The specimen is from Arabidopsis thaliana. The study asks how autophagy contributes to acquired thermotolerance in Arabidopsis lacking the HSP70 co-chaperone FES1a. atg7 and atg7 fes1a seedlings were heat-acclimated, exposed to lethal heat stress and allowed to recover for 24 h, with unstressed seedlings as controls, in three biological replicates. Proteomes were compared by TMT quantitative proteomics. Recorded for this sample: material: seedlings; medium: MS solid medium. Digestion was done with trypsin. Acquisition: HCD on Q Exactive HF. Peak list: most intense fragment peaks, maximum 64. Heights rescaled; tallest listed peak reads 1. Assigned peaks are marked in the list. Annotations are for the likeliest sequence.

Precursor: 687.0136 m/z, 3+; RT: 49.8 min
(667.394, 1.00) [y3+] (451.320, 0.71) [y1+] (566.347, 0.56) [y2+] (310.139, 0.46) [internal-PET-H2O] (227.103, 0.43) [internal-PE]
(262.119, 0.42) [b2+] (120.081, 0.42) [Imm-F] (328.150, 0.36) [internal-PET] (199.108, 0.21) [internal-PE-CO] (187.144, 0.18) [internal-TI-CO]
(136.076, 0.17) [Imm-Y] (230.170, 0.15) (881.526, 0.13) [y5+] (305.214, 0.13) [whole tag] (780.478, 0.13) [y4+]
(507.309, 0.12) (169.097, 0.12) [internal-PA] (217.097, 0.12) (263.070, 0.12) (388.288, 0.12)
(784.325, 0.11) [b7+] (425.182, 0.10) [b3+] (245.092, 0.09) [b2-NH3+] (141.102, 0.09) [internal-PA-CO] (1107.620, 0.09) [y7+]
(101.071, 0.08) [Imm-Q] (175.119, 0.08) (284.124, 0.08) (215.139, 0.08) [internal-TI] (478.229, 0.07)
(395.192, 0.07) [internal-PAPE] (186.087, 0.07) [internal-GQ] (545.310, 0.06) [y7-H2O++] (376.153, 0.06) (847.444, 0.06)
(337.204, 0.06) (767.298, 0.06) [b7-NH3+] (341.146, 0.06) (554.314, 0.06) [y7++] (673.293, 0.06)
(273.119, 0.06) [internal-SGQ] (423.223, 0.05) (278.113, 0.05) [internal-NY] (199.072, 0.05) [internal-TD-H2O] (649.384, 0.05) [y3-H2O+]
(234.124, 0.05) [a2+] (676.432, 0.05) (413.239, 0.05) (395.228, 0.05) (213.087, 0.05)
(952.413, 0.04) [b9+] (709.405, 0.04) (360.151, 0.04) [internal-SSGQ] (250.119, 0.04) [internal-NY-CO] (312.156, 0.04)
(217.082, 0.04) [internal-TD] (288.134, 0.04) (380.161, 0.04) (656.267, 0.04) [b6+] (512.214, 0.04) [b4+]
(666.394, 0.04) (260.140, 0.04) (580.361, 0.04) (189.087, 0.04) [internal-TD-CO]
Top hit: FNYSSGQPAPETITDK[TMTpro]
How sure: confident, 99%
Other candidates: none
Modifications: a TMTpro tag on K16 | Formula: C85[13C]7H140N20[15N]2O31 | Calculated mass: 2058.0230 Da | Mass error: -2.0 ppm | Explained intensity: 81% | Cleavages seen: 11 of 15 | Measured neutral mass: 2058.019 Da | Order not fixed by the main ion series: F1-N2, S5-G6, P8-A9, P10-E11